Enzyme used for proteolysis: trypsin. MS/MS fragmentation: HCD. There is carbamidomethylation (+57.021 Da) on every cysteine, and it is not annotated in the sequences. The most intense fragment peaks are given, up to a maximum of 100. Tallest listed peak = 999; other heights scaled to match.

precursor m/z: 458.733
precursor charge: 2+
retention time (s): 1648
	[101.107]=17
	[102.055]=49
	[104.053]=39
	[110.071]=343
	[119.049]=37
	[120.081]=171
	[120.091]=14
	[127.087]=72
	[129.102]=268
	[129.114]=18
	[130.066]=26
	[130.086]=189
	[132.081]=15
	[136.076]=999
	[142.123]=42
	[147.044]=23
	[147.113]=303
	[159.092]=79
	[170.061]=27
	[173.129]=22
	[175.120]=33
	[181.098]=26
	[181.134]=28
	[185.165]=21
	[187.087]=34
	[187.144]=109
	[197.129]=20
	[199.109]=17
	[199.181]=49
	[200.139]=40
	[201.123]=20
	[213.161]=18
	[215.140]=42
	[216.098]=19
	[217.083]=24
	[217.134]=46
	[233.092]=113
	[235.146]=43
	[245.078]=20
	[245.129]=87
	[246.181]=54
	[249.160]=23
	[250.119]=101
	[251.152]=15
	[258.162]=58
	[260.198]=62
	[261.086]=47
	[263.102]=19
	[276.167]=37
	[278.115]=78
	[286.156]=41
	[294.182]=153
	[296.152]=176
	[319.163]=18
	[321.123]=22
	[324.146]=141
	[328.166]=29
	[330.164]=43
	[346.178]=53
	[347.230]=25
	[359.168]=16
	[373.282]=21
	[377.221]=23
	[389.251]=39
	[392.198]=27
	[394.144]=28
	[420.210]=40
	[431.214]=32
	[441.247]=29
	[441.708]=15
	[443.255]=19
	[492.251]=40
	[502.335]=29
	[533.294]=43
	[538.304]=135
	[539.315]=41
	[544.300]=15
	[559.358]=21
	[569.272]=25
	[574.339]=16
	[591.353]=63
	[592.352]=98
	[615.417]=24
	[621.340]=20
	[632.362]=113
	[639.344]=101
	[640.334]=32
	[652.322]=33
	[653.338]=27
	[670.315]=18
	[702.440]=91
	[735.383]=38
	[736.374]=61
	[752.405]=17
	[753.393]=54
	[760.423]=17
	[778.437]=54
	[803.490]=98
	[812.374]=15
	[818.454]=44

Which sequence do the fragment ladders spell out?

The uncharged mass of the precursor at m/z 458.733 (2+) is 915.451 Da.

Here is the y series, read from the C-terminus and starting from water plus a proton (19.018):
y1 147.113: +128.095 = K
y2 294.182: +147.069 = F
y3 441.247: +147.065 = F
y4 538.304: +97.057 = P
y5 639.344: +101.040 = T
y6 753.393: +114.049 = N
Taking the last y ion from MH+ leaves 163.07 = Y

So the match is YNTPFFK, and its mass works out to 915.449 Da.

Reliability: 99%
Annotated peaks:
147.113 y1
294.182 y2
441.247 y3
538.304 y4
639.344 y5
753.393 y6
278.115 b2
129.102 y1-H2O
130.086 y1-NH3
621.340 y5-H2O
735.383 y6-H2O
736.374 y6-NH3
261.086 b2-NH3
250.119 a2
328.166 TPF-H2O internal
346.178 TPF internal
392.198 PFF internal
101.107 imm(K)
120.081 imm(F)
136.076 imm(Y)
Probably mixed in: VWVLTGDK, charge 2, m/z 459.26; its peaks: b2 286.156, y3 319.163, y4 420.210, y5 533.294, y6 632.362